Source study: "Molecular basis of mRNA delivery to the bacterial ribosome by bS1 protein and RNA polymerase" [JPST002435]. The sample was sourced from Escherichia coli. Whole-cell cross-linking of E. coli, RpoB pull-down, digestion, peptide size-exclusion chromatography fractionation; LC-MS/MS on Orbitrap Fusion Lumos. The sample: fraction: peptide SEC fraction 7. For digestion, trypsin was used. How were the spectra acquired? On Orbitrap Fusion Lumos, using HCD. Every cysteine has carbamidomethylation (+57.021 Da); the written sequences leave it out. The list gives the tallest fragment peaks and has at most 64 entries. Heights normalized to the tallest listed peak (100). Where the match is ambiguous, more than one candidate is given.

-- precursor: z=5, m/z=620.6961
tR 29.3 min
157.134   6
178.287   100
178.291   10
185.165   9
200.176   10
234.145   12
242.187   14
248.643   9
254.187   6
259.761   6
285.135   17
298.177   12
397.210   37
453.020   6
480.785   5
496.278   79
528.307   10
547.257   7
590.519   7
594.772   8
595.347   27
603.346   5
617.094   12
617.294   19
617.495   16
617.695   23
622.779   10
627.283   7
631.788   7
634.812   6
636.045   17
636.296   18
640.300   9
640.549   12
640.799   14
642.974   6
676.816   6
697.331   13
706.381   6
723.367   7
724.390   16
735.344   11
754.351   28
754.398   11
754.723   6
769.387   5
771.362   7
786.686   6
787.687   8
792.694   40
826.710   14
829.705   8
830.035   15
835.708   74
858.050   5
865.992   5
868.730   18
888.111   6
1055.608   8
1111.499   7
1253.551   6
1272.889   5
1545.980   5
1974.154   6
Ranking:
- FHNGNLPLHENGM[Oxidation]QIHAYNGDEVVYSK (fairly high, 90%)
Chemical formula: C136H199N39O43S
Monoisotopic mass: 3098.4305 Da
Mass error: +4.4 ppm
Share of listed intensity explained: 51%
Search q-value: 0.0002
Protein match: L-serine dehydratase 1 (sdaA, P16095)
Protein positions: 115-141
Species: Escherichia coli
Measured neutral mass: 3098.444 Da
Fragment annotation:
m/z 234.15: y(2)+
m/z 248.64: y(4)++
m/z 285.14: b(2)+
m/z 298.18: y(5)++
m/z 397.21: y(3)+
m/z 496.28: y(4)+
m/z 595.35: y(5)+
m/z 617.09: prec-H2O^5
m/z 617.29: prec-NH3^5
m/z 617.50: prec-NH3^5 iso1
m/z 617.70: prec-NH3^5 iso2
m/z 642.97: b(17)+++
m/z 697.33: b(18)+++
m/z 706.38: y(6)-H2O+
m/z 724.39: y(6)+
m/z 735.34: b(19)+++
m/z 754.35: b(20)+++
m/z 792.69: b(21)+++
m/z 835.71: b(22)+++
m/z 868.73: b(23)+++